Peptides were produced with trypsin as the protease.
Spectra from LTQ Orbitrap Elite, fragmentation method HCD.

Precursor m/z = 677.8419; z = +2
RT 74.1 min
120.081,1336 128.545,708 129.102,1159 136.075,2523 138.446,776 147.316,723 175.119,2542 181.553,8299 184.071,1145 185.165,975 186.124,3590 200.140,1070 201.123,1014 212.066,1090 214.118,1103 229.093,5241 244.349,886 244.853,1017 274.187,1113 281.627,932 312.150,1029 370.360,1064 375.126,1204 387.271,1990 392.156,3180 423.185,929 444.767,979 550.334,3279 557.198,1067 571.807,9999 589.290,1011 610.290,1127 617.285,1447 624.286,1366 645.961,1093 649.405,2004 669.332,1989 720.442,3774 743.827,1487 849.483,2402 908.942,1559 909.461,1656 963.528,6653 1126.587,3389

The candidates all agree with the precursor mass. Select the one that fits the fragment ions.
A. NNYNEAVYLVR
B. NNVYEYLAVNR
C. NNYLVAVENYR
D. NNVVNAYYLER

Answer A: NNYNEAVYLVR. Matched b and y ion counts: 11 for A, 3 for B, 5 for C and 3 for D.

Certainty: 99%
Peaks accounted for: {"136.075": "Imm-Y", "175.119": "y1", "212.066": "b2-NH3", "229.093": "b2", "274.187": "y2", "375.126": "b3-NH3", "387.271": "y3", "392.156": "b3", "550.334": "y4", "649.405": "y5", "669.332": "prec-NH3++", "720.442": "y6", "849.483": "y7", "963.528": "y8", "1126.587": "y9"}